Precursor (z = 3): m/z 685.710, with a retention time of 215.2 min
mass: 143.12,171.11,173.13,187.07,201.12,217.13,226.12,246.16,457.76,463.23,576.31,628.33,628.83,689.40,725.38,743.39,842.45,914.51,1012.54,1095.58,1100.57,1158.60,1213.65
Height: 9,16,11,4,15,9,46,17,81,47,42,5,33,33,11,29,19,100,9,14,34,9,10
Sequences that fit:
1. VASGLDSLVLGEPQILGQMK (fairly confident)
Elemental formula: C90H155N23O29S
Calculated mass: 2054.1082 Da
Organism: Pseudomonas putida
Precursor neutral mass: 2054.108 Da
Residues whose order the peaks leave open: V1-A2, S3-L8, G11-E12, P13-Q14, G17-K20
Marked peaks: y4 463.23; y5 576.31; y6 689.40; y8 914.51; y8(2+) 457.76; y10 1100.57; y11 1213.65; b2 171.11; b8 743.39; b9 842.45; b8-H2O 725.38; a2 143.12; int(SL-CO) 173.13; int(GE) 187.07; int(SL) 201.12; int(PQ) 226.12

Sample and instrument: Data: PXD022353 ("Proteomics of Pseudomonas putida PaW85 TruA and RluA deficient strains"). The biological source of the sample is Pseudomonas putida KT2440. Conditions of this sample: strain: PaW85 (KT2440 isogenic); material: whole cells; genotype: wild type; medium: M9 glucose + casamino acids; time: mid-log phase. Proteins were proteolysed with trypsin. Data acquired on LTQ Orbitrap XL.